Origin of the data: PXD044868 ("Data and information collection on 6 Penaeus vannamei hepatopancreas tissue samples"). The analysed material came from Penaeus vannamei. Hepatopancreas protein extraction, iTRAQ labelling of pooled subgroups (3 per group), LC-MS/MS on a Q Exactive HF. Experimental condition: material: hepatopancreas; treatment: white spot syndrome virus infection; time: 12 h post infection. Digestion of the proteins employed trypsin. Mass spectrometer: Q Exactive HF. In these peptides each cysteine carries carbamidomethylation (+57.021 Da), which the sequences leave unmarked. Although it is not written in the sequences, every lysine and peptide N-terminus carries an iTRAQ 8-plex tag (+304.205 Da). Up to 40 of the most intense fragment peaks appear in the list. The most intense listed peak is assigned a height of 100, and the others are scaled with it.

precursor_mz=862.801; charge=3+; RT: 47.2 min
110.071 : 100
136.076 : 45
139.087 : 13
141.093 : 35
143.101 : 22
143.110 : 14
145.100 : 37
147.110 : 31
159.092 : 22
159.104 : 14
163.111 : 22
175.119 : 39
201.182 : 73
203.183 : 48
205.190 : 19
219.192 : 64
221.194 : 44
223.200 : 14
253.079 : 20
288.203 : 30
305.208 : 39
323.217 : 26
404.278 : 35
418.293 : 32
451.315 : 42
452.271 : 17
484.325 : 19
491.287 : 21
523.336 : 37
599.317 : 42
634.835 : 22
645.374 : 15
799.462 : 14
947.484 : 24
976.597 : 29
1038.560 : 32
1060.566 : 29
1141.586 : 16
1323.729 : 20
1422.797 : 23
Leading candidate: FTFVYGYDENKEPIVR with an M+1 precursor (very weak, 30%) or FTFVYGYDEN(deam)KEPIVR (very weak, 20%)
Either deamidation, or the instrument picked a heavier isotope.
Peak annotations, taking the likeliest candidate: immonium Y at 136.076, y1 at 175.119, y6 2+ at 523.336, y4 at 484.325, b4 at 799.462